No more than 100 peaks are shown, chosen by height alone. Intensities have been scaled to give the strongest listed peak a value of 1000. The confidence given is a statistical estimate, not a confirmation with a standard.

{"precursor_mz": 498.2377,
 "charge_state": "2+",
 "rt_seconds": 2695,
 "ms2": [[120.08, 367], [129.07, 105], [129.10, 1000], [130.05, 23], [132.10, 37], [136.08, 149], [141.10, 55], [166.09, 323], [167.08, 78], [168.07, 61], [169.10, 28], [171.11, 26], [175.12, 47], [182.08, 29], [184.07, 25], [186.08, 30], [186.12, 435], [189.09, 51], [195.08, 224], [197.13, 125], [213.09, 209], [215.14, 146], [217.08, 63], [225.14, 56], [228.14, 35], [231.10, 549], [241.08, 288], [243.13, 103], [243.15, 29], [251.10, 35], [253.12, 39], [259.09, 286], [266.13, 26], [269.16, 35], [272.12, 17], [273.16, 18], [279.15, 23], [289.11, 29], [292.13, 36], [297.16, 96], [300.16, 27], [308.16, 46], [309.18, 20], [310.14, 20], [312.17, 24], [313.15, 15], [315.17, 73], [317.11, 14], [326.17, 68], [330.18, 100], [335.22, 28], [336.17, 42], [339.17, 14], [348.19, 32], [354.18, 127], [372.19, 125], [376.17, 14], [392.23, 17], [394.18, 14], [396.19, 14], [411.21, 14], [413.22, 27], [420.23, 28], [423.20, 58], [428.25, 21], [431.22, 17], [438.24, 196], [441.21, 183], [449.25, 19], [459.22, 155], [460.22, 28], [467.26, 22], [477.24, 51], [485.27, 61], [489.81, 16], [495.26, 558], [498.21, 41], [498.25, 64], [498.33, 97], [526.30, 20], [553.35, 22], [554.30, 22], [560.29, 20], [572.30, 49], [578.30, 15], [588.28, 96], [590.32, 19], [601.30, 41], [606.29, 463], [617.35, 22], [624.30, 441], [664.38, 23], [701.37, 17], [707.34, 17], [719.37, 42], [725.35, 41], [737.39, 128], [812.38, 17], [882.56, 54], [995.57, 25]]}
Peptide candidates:
#1 EEIEGKGSF, high
Formula: C43H66N10O17
Calculated mass: 994.4607 Da
Precursor error: +0.1 ppm
Species: Homo sapiens
Measured neutral mass: 994.461 Da
Order not shown by the fragments: none
What each peak is:
495.26  y5
231.10  a2
606.29  y6-H2O
624.30  y6
186.12  GK internal
120.08  F immonium
166.09  y1
241.08  b2-H2O
259.09  b2
438.24  y4
215.14  EI-CO internal
737.39  y7
372.19  EGKG internal
243.13  EI internal
330.18  GKGS internal
297.16  EGK-H2O internal
315.17  EGK internal
477.24  y5-H2O
719.37  y7-H2O
725.35  b7-H2O
253.12  y2
292.13  y3-H2O
243.15  GKG internal
420.23  y4-H2O
300.16  IEG internal
428.25  IEGK internal
310.14  y3
273.16  KGS internal
812.38  b8-H2O

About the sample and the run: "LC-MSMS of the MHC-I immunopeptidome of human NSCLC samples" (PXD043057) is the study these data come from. Taxonomy: Homo sapiens. Sample details: material: lung tumor tissue; clinical group: non-small cell lung carcinoma; extract: MHC class I immunoprecipitation (W6/32), eluted peptides. The peptides went into the measurement without being digested by a protease. The data come from orbitrap.